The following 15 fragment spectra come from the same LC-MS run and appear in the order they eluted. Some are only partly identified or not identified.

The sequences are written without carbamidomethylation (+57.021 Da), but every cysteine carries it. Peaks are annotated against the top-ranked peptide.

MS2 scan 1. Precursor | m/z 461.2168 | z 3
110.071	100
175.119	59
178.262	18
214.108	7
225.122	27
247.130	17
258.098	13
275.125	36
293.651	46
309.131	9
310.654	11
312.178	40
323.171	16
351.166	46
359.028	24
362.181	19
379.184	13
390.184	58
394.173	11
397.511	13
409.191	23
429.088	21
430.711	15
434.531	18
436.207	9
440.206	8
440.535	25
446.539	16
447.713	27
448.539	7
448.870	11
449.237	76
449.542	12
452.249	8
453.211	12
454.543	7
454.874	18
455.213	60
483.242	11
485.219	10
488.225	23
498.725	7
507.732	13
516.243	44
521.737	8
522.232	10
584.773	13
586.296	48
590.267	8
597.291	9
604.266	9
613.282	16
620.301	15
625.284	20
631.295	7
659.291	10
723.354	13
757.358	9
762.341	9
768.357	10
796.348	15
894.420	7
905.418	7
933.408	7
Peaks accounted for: y_1 +R 175.119; y_2 +H 312.178; y_3 +H 449.237; y_3^2 225.122; y_4 +H 586.296; y_4^2 293.651; y_5 +H 723.354; y_5^2 362.181; y_6^2 +H 430.711; b_9^2 604.266; p-H2O^3 455.213; int(HH-CO) 247.130; int(HH) 275.125; imm(H) 110.071
Sequence: QQQHHHHHHR (90%)
Elemental formula: C57H80N28O14
Calculated mass: 1380.6409 Da
Protein match: Uncharacterized protein JIP4 (JIP4, Q03361)
Location: 760-769
Order not shown by the fragments: Q1-H4

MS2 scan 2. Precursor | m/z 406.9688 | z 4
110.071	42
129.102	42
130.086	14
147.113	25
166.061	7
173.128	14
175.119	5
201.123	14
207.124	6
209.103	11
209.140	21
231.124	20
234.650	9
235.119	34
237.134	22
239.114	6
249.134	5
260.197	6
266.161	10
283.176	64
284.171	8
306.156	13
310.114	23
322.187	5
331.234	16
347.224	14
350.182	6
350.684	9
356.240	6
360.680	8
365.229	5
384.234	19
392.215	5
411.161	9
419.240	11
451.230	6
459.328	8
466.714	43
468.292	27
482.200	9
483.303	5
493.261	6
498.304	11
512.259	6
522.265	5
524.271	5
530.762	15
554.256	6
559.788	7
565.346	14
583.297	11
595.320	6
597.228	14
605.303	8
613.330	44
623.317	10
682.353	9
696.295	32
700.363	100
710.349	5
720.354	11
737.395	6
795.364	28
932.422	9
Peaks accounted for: y_1 +K 147.113; y_2 +L 260.197; y_3 +A 331.234; y_4 +H 468.292; y_4^2 234.650; y_5 +P 565.346; y_5^2 283.176; y_7 +GD 737.395; b_2 +KH 266.161; b_3 +V 365.229; b_10^2 530.762; y_1-H2O 129.102; y_1-NH3 130.086; b_2-NH3 249.134; int(PHA) 306.156; int(HGD) 310.114; int(HAL) 322.187; int(THGD) 411.161; int(PHAL) 419.240; int(HVVD) 451.230; imm(H) 110.071
Sequence: KHVVDATHGDPHALK (99%)
Elemental formula: C71H113N23O21
Calculated mass: 1623.8481 Da
Protein match: Glutamyl endopeptidase (sspA, P0C1U8)
Location: 118-132
Order not shown by the fragments: K1-H2, V4-H8, G9-D10

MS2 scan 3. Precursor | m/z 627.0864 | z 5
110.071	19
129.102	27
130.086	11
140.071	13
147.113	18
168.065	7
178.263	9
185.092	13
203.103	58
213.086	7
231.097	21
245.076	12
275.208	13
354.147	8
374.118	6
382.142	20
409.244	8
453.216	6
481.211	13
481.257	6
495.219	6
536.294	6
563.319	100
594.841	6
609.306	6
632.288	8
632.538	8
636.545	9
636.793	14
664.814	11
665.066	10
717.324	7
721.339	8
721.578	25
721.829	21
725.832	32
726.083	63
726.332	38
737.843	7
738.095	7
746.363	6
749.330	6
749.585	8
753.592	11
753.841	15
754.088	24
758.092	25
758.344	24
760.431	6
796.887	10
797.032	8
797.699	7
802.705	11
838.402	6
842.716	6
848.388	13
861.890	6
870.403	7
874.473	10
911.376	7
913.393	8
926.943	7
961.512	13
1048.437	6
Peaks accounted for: y_1 +K 147.113; y_2 +K 275.208; y_6 760.431; y_7 +N 874.473; y_8 +S 961.512; y_8^2 481.257; y_13^2 746.363; y_14^2 +T 796.887; y_15^2 +M[Oxidation] 870.403; y_16^2 +L 926.943; y_21^3 802.705; y_22^3 +H 848.388; b_2 +TE 231.097; y_1-H2O 129.102; y_1-NH3 130.086; y_13-NH3^2 737.843; y_15-CH4SO^2 838.402; y_15-NH3^2 861.890; b_2-H2O 213.086; a_2 203.103; int(EDE) 374.118; int(DEIH) 495.219; imm(H) 110.071
Sequence: TEDEIHEDTAHLM[Oxidation]TTSNNNSNNKNEKK via the M+1 peak (99%)
Elemental formula: C124H200N40O53S
Calculated mass: 3129.3905 Da
Protein match: Shugoshin (SGO1, Q08490)
Location: 450-476
Order not shown by the fragments: T1-E2, D3-I5, E7-H11, T15-N19, N22-E25

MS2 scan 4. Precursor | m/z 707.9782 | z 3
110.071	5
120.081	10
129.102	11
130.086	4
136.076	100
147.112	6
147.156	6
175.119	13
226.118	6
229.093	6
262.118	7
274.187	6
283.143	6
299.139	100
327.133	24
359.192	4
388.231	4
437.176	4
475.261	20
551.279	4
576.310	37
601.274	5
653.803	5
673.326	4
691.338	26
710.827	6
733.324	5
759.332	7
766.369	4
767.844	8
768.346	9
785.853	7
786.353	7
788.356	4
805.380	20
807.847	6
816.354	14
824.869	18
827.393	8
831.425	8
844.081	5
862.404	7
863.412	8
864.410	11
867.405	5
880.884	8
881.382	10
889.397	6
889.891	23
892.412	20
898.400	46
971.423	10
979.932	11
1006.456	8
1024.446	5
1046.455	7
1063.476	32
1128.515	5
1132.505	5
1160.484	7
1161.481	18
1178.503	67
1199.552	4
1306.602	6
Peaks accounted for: y_1 +R 175.119; y_2 +V 274.187; y_3 +N 388.231; y_4 +S 475.261; y_5 +T 576.310; y_6 +D 691.338; y_7 +N 805.380; y_8 +S 892.412; y_9 +N 1006.456; y_10 +G 1063.476; y_11 +N[Deamidated] 1178.503; y_12 +K 1306.602; y_12^2 653.803; y_13^2 +N 710.827; y_14^2 +N 767.844; y_15^2 +N 824.869; y_16^2 +F 898.400; y_17^2 +Y 979.932; b_2 +YY 327.133; y_6-H2O 673.326; y_7-NH3 788.356; y_10-NH3 1046.455; y_11-H2O 1160.484; y_11-NH3 1161.481; y_14-NH3^2 759.332; y_15-NH3^2 816.354; y_16-H2O^2 889.397; y_16-NH3^2 889.891; y_17-NH3^2 971.423; a_2 299.139; int(NN) 229.093; int(FN) 262.118; imm(F) 120.081; imm(Y) 136.076; y_14^2+i 768.346
Sequence: YYFNNNKN[Deamidated]GNSNDTSNVR (99%)
Elemental formula: C88H128N28O34
Calculated mass: 2120.9148 Da
Protein match: Uncharacterized RNA-binding protein YGR250C (YGR250C, P53316)
Location: 461-478
Order not shown by the fragments: none

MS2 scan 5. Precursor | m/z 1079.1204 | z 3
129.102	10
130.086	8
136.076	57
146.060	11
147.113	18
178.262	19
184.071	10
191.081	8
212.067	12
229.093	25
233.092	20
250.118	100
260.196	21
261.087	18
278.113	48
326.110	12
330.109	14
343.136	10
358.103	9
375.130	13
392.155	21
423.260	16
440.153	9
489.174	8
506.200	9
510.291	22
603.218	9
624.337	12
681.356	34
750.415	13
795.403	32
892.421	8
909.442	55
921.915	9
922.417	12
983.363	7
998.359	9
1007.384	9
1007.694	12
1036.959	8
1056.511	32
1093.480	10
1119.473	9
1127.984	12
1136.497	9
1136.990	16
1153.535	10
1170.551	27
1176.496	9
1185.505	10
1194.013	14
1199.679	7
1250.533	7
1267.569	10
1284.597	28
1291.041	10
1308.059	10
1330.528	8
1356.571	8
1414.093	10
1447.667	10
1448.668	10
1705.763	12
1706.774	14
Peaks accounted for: y_1 +K 147.113; y_2 +I 260.196; y_3 +Y 423.260; y_4 +S 510.291; y_5 +N 624.337; y_6 +G 681.356; y_7 +N 795.403; y_8 +N 909.442; y_9 +F 1056.511; y_10 +N 1170.551; y_11 +N 1284.597; y_12 +Y 1447.667; y_15 +GSN 1705.763; y_16^2 +H 921.915; y_20^2 1136.497; y_22^2 +NN 1250.533; b_2 +NY 278.113; b_3 +N 392.155; b_4 +N 506.200; y_1-H2O 129.102; y_1-NH3 130.086; y_8-NH3 892.421; y_10-NH3 1153.535; y_11-NH3 1267.569; y_20-NH3^2 1127.984; b_2-NH3 261.087; b_3-NH3 375.130; b_4-NH3 489.174; b_5-NH3 603.218; a_2 250.118; int(NN) 229.093; int(NNN) 343.136; imm(Y) 136.076; y_16^2+i 922.417; y_20^2+i 1136.990; y_12+i 1448.668; y_15+i 1706.774
Sequence: NYNNNNNNSNNNHGSNYNNFNNGNSYIK via the M+2 peak (90%)
Elemental formula: C131H185N47O51
Calculated mass: 3232.3328 Da
Protein match: Serine/threonine-protein kinase KSP1 (KSP1, P38691)
Location: 551-578
Order not shown by the fragments: N1-Y2, S9-N12, G14-N16

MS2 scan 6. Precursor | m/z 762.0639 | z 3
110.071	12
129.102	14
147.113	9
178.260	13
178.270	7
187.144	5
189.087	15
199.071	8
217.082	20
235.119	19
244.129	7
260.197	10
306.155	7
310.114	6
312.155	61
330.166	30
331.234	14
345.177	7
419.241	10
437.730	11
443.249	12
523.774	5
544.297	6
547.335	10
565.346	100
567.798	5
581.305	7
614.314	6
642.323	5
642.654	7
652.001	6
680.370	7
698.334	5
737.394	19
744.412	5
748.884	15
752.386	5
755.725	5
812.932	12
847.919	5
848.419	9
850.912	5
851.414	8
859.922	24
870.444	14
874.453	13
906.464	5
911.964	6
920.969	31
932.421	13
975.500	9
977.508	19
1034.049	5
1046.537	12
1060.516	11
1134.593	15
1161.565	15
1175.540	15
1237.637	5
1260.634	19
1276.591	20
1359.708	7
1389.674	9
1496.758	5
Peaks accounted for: y_1 +K 147.113; y_2 +L 260.197; y_3 +A 331.234; y_5 +PH 565.346; y_6 +D 680.370; y_7 +G 737.394; y_8 +H 874.453; y_8^2 437.730; y_9 +T 975.500; y_10 +A 1046.537; y_10^2 523.774; y_11 +D 1161.565; y_12 +V 1260.634; y_13 +V 1359.708; y_14 +H 1496.758; y_14^2 748.884; y_15^2 +K 812.932; y_16^2 +N[Deamidated] 870.444; y_17^2 +T 920.969; y_18^2 +L 977.508; y_19^2 +L 1034.049; b_2 +DT 217.082; b_3 +L 330.166; b_4 +L 443.249; b_5 +T 544.297; b_11 1237.637; b_16^2 859.922; y_1-H2O 129.102; y_17-H2O^2 911.964; b_2-H2O 199.071; b_3-H2O 312.155; b_8-H2O 906.464; b_16-H2O^2 850.912; b_16-NH3^2 851.414; b_20-NH3^2 1060.516; a_2 189.087; p-H2O^3 755.725; int(PH) 235.119; int(N[Deamidated]K) 244.129; int(PHA) 306.155; int(HGD) 310.114; int(TN[Deamidated]K) 345.177; int(PHAL) 419.241; imm(H) 110.071
Sequence: DTLLTN[Deamidated]KHVVDATHGDPHALK via the M+1 peak (90%)
Elemental formula: C99H159N29O33
Calculated mass: 2282.1655 Da
Protein match: Glutamyl endopeptidase (sspA, P0C1U8)
Location: 112-132
Order not shown by the fragments: D1-T2, P17-H18

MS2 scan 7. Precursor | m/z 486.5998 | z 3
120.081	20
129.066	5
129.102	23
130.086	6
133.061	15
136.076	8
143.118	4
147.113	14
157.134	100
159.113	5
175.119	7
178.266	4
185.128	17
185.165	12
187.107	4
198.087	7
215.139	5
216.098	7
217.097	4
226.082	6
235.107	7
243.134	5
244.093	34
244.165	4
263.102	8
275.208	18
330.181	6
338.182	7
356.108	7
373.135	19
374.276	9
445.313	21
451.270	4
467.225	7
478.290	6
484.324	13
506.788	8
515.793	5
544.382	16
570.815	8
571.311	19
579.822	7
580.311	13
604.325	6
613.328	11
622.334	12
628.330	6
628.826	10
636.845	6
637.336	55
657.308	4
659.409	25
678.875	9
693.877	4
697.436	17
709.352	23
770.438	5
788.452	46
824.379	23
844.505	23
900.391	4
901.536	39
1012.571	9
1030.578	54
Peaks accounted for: y_1 +K 147.113; y_2 +K 275.208; y_3 +V 374.276; y_4 +A 445.313; y_5 +V 544.382; y_6 +D 659.409; y_7 +E 788.452; y_8 +L 901.536; y_8^2 451.270; y_9 +E 1030.578; y_9^2 515.793; y_10^2 +Q 579.822; y_11^2 +N[Deamidated] 637.336; y_12^2 +I 693.877; b_2 +AI 185.128; y_1-H2O 129.102; y_1-NH3 130.086; y_7-H2O 770.438; y_9-H2O 1012.571; y_9-H2O^2 506.788; y_10-H2O^2 570.815; y_10-NH3^2 571.311; y_11-H2O^2 628.330; y_11-NH3^2 628.826; a_2 157.134; int(EL-CO) 215.139; int(N[Deamidated]Q-CO) 216.098; int(EL) 243.134; int(N[Deamidated]Q) 244.093; int(N[Deamidated]QE) 373.135
Sequence: AIN[Deamidated]QELEDVAVKK (85%) / AINQ[Deamidated]ELEDVAVKK (15%)
These differ only in where the modification sits.
Elemental formula: C63H108N16O23
Calculated mass: 1456.7773 Da
Protein match: Condensin complex subunit 1 (YCS4, Q06156)
Location: 762-774
Order not shown by the fragments: none

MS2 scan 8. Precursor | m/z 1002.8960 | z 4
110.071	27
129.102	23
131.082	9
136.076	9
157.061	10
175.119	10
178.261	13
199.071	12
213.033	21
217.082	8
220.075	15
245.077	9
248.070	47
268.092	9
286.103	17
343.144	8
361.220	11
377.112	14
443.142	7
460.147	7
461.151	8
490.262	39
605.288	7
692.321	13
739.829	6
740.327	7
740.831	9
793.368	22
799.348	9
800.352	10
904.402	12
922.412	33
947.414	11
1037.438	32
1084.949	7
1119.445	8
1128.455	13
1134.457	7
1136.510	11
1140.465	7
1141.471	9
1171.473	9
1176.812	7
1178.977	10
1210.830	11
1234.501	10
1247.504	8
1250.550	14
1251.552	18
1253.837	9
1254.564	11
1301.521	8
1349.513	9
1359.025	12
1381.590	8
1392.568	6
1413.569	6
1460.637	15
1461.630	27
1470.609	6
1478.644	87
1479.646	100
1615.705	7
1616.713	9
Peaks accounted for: y_1 +R 175.119; y_3 +VS 361.220; y_4 +E 490.262; y_5 +D 605.288; y_6 +S 692.321; y_7 +T 793.368; y_8 +E 922.412; y_9 +D 1037.438; b_2 +SC 248.070; b_3 +E 377.112; y_8-H2O 904.402; b_4-H2O 460.147; a_2 220.075; int(DESE) 461.151; imm(H) 110.071; imm(Y) 136.076
Sequence: SCETQDESEIKDAETSCDN[Deamidated]YHPM[Oxidation]NIDETSDEVSR (40%) / SCETQDESEIKDAETSCDNYHPM[Oxidation]N[Deamidated]IDETSDEVSR (35%) / SCETQ[Deamidated]DESEIKDAETSCDNYHPM[Oxidation]NIDETSDEVSR (10%) / SCETQDESEIKDAETSCDNYHPM[Oxidation]NIDETSDEVSR via the M+1 peak (5%)
Deamidation and a 13C precursor both add about 1 Da.
Protein match: Structural maintenance of chromosomes protein 4 (SMC4, Q12267)
Location: 1153-1186

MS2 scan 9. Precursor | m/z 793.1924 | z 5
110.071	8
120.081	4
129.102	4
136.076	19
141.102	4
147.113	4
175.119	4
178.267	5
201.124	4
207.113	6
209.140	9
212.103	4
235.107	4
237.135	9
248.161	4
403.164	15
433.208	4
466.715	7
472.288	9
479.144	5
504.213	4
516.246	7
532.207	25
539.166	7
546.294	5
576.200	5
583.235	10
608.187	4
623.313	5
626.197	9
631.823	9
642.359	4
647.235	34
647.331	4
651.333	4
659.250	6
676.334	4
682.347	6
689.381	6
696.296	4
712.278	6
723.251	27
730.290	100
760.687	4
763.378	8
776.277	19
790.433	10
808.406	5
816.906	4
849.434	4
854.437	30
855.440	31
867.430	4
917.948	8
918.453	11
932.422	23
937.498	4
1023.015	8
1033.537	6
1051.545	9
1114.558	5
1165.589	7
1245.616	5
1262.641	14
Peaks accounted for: y_1 +K 147.113; y_2 +T 248.161; y_6 689.381; y_7 +T 790.433; y_8 +F 937.498; y_10 +GG 1051.545; y_11 +N 1165.589; y_12 +P 1262.641; y_12^2 631.823; b_2 +HV 237.135; b_6 623.313; b_9 +HGD 932.422; b_9^2 466.715; b_19^3 651.333; y_1-H2O 129.102; y_10-H2O 1033.537; y_12-NH3 1245.616; a_2 209.140; imm(H) 110.071; imm(F) 120.081; imm(Y) 136.076
Sequence: HVVDATHGDPHALKAFPSAINQDNYPNGGFTAEQITK via the M+1 peak (85%)
Elemental formula: C175H262N50O56
Calculated mass: 3959.9191 Da
Protein match: Glutamyl endopeptidase (sspA, P0C1U8)
Location: 119-155
Order not shown by the fragments: H1-V2, V3-T6, H7-D9, P10-A19, I20-Y25, A32-I35

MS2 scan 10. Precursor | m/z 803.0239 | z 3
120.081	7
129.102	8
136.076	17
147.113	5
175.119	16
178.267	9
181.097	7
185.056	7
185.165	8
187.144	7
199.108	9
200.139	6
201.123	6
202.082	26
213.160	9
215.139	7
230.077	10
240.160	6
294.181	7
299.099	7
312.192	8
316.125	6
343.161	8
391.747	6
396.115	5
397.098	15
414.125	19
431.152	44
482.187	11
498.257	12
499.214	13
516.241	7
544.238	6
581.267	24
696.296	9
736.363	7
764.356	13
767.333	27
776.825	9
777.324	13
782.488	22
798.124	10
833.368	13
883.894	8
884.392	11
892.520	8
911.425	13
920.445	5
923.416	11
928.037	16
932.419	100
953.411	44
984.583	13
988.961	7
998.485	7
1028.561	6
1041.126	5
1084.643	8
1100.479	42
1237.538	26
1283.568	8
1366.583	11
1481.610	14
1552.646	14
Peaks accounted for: y_1 +R 175.119; y_4 +NYE 581.267; y_5 +D 696.296; y_6 +A 767.333; y_7 +W 953.411; y_8 +F 1100.479; y_9 +H 1237.538; y_10 +E 1366.583; y_11 +D 1481.610; y_12 +A 1552.646; y_12^2 776.825; y_13^2 +I 833.368; y_14^2 +T 883.894; y_15^2 +P 932.419; y_16^2 +I 988.961; b_2 +SN 202.082; b_3 +N 316.125; b_4 +D 431.152; b_5 +I 544.238; y_15-H2O^2 923.416; b_2-NH3 185.056; b_3-NH3 299.099; b_4-NH3 414.125; a_5 516.241; int(PT-H2O) 181.097; int(TI-CO) 187.144; int(PT) 199.108; int(TI) 215.139; int(ND) 230.077; int(IPT-H2O) 294.181; int(IPT) 312.192; int(NDI) 343.161; int(PTIAD) 498.257; imm(F) 120.081; imm(Y) 136.076; y_12^2+i 777.324; y_14^2+i 884.392
Sequence: SNNDIPTIADEHFWADNYER (99%)
Elemental formula: C105H147N29O37
Calculated mass: 2406.0513 Da
Protein match: Condensin complex subunit 2 (BRN1, P38170)
Location: 548-567
Order not shown by the fragments: S1-N2, N17-E19

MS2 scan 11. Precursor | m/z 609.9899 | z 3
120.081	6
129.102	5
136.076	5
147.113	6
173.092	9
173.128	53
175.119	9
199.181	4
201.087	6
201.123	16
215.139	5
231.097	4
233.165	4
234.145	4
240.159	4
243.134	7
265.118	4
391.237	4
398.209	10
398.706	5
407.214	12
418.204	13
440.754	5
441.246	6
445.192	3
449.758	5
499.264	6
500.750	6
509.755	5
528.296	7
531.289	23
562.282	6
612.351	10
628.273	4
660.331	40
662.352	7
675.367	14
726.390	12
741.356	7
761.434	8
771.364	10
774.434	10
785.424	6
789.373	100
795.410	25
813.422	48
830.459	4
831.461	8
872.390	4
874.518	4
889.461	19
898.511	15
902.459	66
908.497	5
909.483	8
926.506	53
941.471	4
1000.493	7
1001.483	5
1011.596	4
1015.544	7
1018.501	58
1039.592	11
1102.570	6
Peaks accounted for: y_1 +R 175.119; y_3 +NE 418.204; y_4 +I 531.289; y_5 +E 660.331; y_6 +E 789.373; y_7 +I 902.459; y_8 +L 1015.544; y_9 +S 1102.570; b_4 499.264; b_5 +L 612.351; b_6 +N 726.390; b_7 +S 813.422; b_7^2 407.214; b_8 +L 926.506; b_9 +I 1039.592; y_6-H2O 771.364; b_7-H2O 795.410; b_7-H2O^2 398.209; b_7-NH3^2 398.706; b_8-H2O 908.497; b_8-NH3 909.483; a_7 785.424; a_8 898.511; a_9 1011.596; int(SL-CO) 173.128; int(SL) 201.123; int(IE-CO) 215.139; int(IE) 243.134
Sequence: LRN[Deamidated]NLNSLIEEINER (50%) / LRNN[Deamidated]LNSLIEEINER (45%)
These differ only in where the modification sits.
Protein match: Condensin complex subunit 3 (YCG1, Q06680)
Location: 896-910

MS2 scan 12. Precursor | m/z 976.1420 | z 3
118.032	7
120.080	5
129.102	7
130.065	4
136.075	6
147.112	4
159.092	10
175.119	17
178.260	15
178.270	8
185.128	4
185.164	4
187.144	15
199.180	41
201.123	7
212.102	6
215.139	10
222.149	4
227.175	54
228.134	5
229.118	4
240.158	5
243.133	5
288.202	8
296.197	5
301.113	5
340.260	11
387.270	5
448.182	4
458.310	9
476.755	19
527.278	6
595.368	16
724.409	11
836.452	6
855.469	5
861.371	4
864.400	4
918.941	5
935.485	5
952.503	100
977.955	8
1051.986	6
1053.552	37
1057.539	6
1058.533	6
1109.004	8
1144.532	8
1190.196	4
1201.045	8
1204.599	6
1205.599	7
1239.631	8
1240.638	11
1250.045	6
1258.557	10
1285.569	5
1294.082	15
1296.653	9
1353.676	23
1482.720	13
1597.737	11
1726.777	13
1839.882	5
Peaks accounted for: y_1 +R 175.119; y_2 +L 288.202; y_3 +V 387.270; y_4 +A 458.310; y_5 +H 595.368; y_6 +E 724.409; y_8 +PM 952.503; y_8^2 476.755; y_9 +T 1053.552; y_9^2 527.278; y_10 +W 1239.631; y_11 +G 1296.653; y_12 +G 1353.676; y_13 +E 1482.720; y_14 +D 1597.737; y_15 +E 1726.777; y_16 +I 1839.882; y_17^2 +D 977.955; y_19^2 +N[Deamidated]F 1109.004; y_20^2 +A 1144.532; y_22^2 +NN 1258.557; y_23^2 +A 1294.082; b_2 +LL 227.175; b_3 +I 340.260; y_8-NH3 935.485; y_22-NH3^2 1250.045; y_23-NH3^2 1285.569; a_2 199.180; int(IA) 185.128; int(DI-CO) 201.123; int(IE-CO) 215.139; int(DI) 229.118; int(IE) 243.133; int(NAN[Deamidated]) 301.113; int(NAN[Deamidated]F) 448.182; imm(F) 120.080; imm(W) 159.092; y_10+i 1240.638
Sequence: LLIANNAN[Deamidated]FDIEDEGGWTPMEHAVLR (55%) / LLIAN[Deamidated]NANFDIEDEGGWTPMEHAVLR (30%)
These differ only in where the modification sits.
Protein match: Glycerophosphocholine phosphodiesterase GDE1 (GDE1, Q02979)
Location: 591-616

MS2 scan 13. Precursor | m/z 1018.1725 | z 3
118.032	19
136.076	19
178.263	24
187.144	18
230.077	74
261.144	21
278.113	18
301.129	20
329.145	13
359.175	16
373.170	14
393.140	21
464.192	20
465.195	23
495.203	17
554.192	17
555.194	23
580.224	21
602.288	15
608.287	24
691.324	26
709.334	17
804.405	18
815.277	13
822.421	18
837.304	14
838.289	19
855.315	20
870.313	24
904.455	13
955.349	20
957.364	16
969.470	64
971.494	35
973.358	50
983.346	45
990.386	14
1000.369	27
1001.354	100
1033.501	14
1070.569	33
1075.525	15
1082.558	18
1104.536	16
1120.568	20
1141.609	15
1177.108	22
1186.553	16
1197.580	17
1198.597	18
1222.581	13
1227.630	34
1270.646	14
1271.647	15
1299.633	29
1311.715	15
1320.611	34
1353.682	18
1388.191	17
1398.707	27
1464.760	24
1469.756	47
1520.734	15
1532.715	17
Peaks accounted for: y_2 +LE 261.144; y_8 969.470; y_9 +I 1082.558; y_10 +D 1197.580; y_12 +GV 1353.682; b_2 +DN 230.077; b_3 +V 329.145; b_10 1186.553; b_11 +L 1299.633; b_12 +V 1398.707; a_11 1271.647; int(TGVD) 373.170; int(PMHE) 495.203; int(PMHEL) 608.287; int(PMHELT) 709.334; imm(Y) 136.076
Sequence: DNVPVVYHDFLVAETGVDIPMHELTLE (90%)
Elemental formula: C138H210N32O44S
Calculated mass: 3051.4899 Da
Protein match: Glycerophosphocholine phosphodiesterase GDE1 (GDE1, Q02979)
Location: 919-945
Order not shown by the fragments: D1-N2, P4-F10, A13-T15, G16-V17, P20-T25, L26-E27

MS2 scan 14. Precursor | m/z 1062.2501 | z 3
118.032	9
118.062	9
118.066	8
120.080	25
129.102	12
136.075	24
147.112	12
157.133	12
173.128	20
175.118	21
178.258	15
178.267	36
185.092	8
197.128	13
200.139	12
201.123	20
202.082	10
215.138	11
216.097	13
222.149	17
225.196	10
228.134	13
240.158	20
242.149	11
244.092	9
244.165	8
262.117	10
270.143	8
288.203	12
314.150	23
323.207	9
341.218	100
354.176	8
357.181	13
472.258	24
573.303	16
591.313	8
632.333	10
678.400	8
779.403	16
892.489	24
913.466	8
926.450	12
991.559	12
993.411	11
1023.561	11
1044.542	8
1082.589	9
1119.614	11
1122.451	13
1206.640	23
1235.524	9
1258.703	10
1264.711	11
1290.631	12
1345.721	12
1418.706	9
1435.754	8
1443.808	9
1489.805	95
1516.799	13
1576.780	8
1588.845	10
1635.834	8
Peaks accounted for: y_1 +R 175.118; y_2 +L 288.203; y_5 +TNE 632.333; y_6 +F 779.403; y_7 +L 892.489; y_8 +V 991.559; y_9 +Q 1119.614; y_10 +S 1206.640; y_13 +PSV 1489.805; b_2 +QL 242.149; b_12 1264.711; int(QVL) 341.218; imm(F) 120.080
Sequence: QLPVLTPSDLLSPFSVPSVSQVLFTNELR via the M+1 peak (85%) / QLVPLTPSDLLSPFSVPSVSQVLFTNELR via the M+1 peak (5%)
These differ by one swap of neighbours.
Elemental formula: C146H235N35O44
Calculated mass: 3182.7227 Da
Protein match: Respiration factor 2 (RSF2, P46974)
Location: 743-771
Order not shown by the fragments: Q1-L2, P3-S12, P13-V16, P17-V19, T25-E27

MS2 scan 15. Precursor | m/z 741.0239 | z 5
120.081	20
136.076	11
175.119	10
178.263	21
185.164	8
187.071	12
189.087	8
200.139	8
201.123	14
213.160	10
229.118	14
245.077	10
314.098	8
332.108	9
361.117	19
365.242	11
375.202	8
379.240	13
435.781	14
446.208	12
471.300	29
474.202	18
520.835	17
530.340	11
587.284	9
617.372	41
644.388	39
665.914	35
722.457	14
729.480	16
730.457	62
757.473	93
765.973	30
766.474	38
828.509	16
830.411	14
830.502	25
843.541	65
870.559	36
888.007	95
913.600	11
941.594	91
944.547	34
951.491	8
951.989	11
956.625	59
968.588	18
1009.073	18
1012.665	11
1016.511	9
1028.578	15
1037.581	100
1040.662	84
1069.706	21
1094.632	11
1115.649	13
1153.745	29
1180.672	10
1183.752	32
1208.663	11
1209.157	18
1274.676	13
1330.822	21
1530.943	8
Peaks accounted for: y_1 +R 175.119; y_4 +LNK 530.340; y_5 +S 617.372; y_6 +L 730.457; y_7 +I 843.541; y_8 +L 956.625; y_9 +L 1069.706; y_10 +N 1183.752; y_11 +F 1330.822; y_11^2 665.914; y_12^2 +L 722.457; y_13 +S 1530.943; y_13^2 765.973; y_14^2 +E 830.502; y_15^2 +D 888.007; y_16^2 +I 944.547; y_17^2 +E 1009.073; y_18^2 +G 1037.581; y_21^2 +DNI 1208.663; b_5 644.388; b_6 +L 757.473; b_6^2 379.240; b_7 +L 870.559; b_7^2 435.781; b_8 +A 941.594; b_8^2 471.300; b_9 +V 1040.662; b_9^2 520.835; b_10 +I 1153.745; y_18-H2O^2 1028.578; a_6 729.480; a_8 913.600; a_9 1012.665; int(VL-CO) 185.164; int(GE) 187.071; int(SL) 201.123; int(VL) 213.160; int(ID) 229.118; int(DE) 245.077; int(DES-H2O) 314.098; int(DES) 332.108; int(MDN) 361.117; int(LFN) 375.202; int(IMDN) 474.202; imm(F) 120.081; y_13^2+i 766.474; y_21^2+i 1209.157
Sequence: FRVLQLLAVIMDNIGEIDESLFNLLILSLNKR via the M+1 peak (95%)
Elemental formula: C169H283N43O47S
Calculated mass: 3699.0797 Da
Protein match: Condensin complex subunit 3 (YCG1, Q06680)
Location: 135-166
Order not shown by the fragments: F1-Q5, D12-I14, L29-K31

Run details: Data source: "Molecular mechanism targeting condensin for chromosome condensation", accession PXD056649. The sample originates from Saccharomyces cerevisiae. Purified proteins crosslinked with BS3 (or EDC/NHS), resolved by SDS-PAGE, bands reduced, alkylated, digested with GluC plus trypsin or trypsin only; EASY-Spray 50 cm C18 nanoLC, Orbitrap Fusion Lumos, high/high MS and MS2 in Orbitrap. Sample details: material: recombinant full-length Sgo1 with condensin holo-complex; treatment: BS3 crosslinking; extract: gel band, GluC then trypsin digest. The protease used was trypsin. Measurements were performed with Orbitrap Fusion Lumos as the instrument.